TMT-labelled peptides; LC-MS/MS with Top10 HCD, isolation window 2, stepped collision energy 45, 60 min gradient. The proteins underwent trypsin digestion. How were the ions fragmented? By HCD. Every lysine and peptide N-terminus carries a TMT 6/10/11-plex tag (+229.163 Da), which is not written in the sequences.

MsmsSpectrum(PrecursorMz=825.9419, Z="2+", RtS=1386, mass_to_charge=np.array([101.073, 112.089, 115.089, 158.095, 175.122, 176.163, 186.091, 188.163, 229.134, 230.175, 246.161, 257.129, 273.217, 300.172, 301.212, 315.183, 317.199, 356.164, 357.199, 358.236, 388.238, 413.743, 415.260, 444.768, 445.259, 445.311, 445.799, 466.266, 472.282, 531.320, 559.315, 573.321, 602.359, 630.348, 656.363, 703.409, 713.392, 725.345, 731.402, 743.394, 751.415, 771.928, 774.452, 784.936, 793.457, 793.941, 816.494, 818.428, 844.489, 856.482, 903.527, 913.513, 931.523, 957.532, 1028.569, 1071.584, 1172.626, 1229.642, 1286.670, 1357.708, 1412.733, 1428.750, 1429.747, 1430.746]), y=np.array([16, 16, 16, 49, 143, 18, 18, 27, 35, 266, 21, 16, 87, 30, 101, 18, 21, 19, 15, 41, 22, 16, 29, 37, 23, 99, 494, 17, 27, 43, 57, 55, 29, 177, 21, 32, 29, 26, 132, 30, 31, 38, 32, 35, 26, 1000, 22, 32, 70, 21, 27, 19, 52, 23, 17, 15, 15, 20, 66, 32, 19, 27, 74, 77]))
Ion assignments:
Imm-Q: 101.073
Imm-R-17: 112.089
y1-17: 158.095
y1: 175.122
y2-17: 229.134
tag ion: 230.175
y2: 246.161
int GQA: 257.129
a1: 273.217
y3-17: 300.172
b1: 301.212
y3: 317.199
b2: 358.236
y4: 388.238
b3: 415.260
b4: 472.282
a5: 531.320
b5: 559.315
y6: 573.321
a6: 602.359
b6: 630.348
y7-64: 656.363
a7: 703.409
b7-18: 713.392
b7: 731.402
y8-64: 743.394
precursor-64^2: 793.941
a8: 816.494
b8: 844.489
y9-64: 856.482
a9: 903.527
b9-18: 913.513
b9: 931.523
y10-64: 957.532
y11-64: 1028.569
b11-64: 1071.584
y13-64: 1172.626
y14-64: 1229.642
y15-64: 1286.670
Best hit: AGGGSATLSM[+15.9949]GQAAAR - highly likely, 90%
PTMs: oxidation on M10
Molecular formula: C63[13C]4H116N21[15N]O24S
Calculated mass: 1649.8358 Da
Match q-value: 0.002